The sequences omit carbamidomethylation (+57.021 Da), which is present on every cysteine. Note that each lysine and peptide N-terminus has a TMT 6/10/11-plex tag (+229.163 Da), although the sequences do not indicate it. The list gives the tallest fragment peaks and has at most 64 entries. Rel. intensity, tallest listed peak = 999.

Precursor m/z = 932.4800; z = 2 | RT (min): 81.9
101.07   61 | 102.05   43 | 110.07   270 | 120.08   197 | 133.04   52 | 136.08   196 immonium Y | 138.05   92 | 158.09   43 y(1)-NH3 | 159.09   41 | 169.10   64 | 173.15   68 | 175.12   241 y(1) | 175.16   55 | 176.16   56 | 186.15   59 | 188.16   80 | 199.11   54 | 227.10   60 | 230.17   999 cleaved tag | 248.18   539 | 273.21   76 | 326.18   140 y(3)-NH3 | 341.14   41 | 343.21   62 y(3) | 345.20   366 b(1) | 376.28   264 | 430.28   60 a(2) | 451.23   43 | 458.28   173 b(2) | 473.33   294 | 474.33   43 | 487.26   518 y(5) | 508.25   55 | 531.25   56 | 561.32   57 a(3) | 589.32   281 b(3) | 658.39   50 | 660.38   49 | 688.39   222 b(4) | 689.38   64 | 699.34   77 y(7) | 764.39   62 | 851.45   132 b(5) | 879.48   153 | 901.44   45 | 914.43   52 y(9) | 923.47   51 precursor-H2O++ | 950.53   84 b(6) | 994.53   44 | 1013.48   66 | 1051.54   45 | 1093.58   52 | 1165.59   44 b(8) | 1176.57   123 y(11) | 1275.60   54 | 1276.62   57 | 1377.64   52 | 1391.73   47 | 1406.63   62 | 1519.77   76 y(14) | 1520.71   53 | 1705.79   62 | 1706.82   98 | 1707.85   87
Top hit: DLMVYVTNPDGSPAR
Est. probability: 99%
Elemental formula: C78[13C]4H131N20[15N]O26S
Calculated monoisotopic mass: 1862.9399 Da
Error: +3.0 ppm
Intensity explained: 51%
Organism: Bos taurus
Observed mass: 1862.945 Da
Specificity: one end was not made by the enzyme

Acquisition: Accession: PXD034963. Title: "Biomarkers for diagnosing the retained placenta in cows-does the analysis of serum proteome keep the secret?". The sample material stems from Bos taurus. The study asked whether the serum proteome of dairy cows reveals biomarkers of retained placenta. Serum collected 12-24 h after calving from 9 cows with retained placenta and 6 with physiologic puerperium was compared by TMT-labelled LC-MS/MS, with each run holding five samples plus a pooled internal standard. Sample conditions: material: serum; time: 12-24 h after calving; mixed groups: retained placenta and physiologic puerperium samples plus pooled internal standard. Proteolysis was carried out with trypsin. MS used: Q Exactive.